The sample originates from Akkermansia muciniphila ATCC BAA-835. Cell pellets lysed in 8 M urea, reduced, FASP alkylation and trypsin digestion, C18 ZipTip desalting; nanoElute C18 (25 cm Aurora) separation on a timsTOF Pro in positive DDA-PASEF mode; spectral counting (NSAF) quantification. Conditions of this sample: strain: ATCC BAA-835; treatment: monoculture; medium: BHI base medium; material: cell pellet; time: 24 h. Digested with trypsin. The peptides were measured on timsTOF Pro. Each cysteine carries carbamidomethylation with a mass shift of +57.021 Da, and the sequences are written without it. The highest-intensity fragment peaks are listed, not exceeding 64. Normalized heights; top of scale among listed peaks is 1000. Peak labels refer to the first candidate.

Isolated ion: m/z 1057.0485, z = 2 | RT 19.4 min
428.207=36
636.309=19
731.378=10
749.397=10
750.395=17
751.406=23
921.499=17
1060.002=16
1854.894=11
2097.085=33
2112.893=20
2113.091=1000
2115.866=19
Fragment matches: {"636.309": "b6", "731.378": "b7-18", "749.397": "b7", "751.406": "y6", "921.499": "y8", "2113.091": "precursor"}
Best match: EAIANHIGDASIAVAQEYIK
Confidence: 0.60
Other possibilities: something unlisted [0.40]
Precursor neutral mass: 2112.082 Da